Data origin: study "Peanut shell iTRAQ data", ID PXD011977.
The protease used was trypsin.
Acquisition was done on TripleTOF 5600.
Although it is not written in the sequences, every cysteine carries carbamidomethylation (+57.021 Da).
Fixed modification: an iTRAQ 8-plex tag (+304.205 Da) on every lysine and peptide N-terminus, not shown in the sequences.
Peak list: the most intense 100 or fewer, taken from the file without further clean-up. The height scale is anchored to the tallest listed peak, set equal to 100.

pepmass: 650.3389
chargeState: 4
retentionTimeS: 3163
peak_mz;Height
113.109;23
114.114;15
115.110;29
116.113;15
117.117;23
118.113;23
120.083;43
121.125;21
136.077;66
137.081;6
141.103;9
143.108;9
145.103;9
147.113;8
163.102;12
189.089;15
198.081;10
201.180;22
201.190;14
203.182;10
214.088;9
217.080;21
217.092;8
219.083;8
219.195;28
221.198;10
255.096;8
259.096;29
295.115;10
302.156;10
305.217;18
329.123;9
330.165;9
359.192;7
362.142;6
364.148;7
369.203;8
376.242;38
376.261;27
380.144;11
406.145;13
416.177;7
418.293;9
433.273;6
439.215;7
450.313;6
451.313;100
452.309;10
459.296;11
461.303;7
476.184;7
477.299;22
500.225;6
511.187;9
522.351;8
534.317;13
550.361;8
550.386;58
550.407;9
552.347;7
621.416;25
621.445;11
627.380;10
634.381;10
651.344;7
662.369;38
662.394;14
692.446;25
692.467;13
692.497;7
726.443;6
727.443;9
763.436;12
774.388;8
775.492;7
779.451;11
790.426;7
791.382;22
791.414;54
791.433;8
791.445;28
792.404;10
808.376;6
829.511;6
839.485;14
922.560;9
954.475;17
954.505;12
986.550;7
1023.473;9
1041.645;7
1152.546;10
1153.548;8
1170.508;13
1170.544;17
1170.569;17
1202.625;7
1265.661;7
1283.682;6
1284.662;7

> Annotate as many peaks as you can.
113.109 (tag reporter) | 114.114 (tag reporter) | 115.110 (tag reporter) | 116.113 (tag reporter) | 117.117 (tag reporter) | 118.113 (tag reporter) | 136.077 (Y immonium) | 137.081 (Y immonium 13C) | 330.165 (SEL internal) | 364.148 (SEF internal) | 376.242 (b1) | 380.144 (EYS internal) | 451.313 (y1) | 477.299 (b2) | 534.317 (b3) | 550.386 (y2) | 621.416 (y3) | 662.369 (b4) | 692.467 (y4) | 774.388 (b5-NH3) | 775.492 (y5-CH4SO) | 791.414 (b5) | 839.485 (y5) | 922.560 (y6-CH4SO) | 954.475 (b6) | 986.550 (y6) | 1023.473 (b7-H2O) | 1152.546 (b8-H2O) | 1153.548 (b8-H2O 13C) | 1170.569 (b8) | 1202.625 (y8)

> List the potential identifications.
#1 ATGQEYSELLSEFM[Oxidation]AAVK	secure